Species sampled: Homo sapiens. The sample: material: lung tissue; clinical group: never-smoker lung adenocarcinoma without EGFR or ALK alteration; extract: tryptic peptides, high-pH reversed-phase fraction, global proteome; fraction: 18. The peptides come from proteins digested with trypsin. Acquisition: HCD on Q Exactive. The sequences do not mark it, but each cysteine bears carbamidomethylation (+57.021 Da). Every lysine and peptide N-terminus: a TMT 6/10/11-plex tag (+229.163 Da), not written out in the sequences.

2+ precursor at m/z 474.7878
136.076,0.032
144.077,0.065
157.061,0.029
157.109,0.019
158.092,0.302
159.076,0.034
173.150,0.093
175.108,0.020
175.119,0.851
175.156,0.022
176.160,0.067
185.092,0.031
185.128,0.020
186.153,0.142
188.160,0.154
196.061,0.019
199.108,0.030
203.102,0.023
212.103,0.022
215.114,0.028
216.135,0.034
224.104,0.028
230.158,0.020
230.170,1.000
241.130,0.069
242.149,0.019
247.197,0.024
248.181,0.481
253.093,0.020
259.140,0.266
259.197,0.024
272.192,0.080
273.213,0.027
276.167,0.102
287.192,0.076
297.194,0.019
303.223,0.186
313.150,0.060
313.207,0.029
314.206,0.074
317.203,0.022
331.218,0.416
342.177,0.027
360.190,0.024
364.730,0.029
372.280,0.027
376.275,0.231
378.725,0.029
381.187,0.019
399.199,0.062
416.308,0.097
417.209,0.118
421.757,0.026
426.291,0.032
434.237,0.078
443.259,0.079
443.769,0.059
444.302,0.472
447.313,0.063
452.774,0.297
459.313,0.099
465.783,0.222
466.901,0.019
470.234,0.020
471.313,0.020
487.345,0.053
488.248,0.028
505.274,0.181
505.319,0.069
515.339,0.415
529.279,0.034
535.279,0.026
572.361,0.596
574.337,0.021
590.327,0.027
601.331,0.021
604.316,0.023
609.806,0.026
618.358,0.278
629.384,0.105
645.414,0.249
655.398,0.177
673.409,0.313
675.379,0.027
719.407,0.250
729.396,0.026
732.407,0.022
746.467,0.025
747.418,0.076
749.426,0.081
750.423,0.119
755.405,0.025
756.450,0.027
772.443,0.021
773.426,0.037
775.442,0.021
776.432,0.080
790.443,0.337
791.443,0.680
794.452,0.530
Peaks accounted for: 175.119 = y_1 +R; 276.167 = y_2 +T; 434.237 = y_4 +GT; 505.274 = y_5 +A; 618.358 = y_6 +I; 331.218 = b_1 +T; 444.302 = b_2 +I; 515.339 = b_3 +A; 572.361 = b_4 +G; 673.409 = b_5 +T; 157.109 = y_1-H2O; 158.092 = y_1-NH3; 259.140 = y_2-NH3; 360.190 = y_3-NH3; 417.209 = y_4-NH3; 488.248 = y_5-NH3; 601.331 = y_6-NH3; 426.291 = b_2-H2O; 655.398 = b_5-H2O; 756.450 = b_6-H2O; 303.223 = a_1; 416.308 = a_2; 487.345 = a_3; 645.414 = a_5; 465.783 = p-H2O^2; 159.076 = int. GT; 175.108 = int. TT-CO; 185.092 = int. TT-H2O; 185.128 = int. IA; 203.102 = int. TT; 242.149 = int. IAG; 230.170 = intact tag
Candidates:
1. TIAGTTR: confident, 99%
Molecular formula: C37[13C]4H74N11[15N]O13; Precursor error: +0.8 ppm; Explained intensity: 54%; Bonds covered: 6 of 6; Protein match: Apolipoprotein L3 (APOL3, O95236); Location: 325-331; Organism: Homo sapiens; Observed mass: 947.561 Da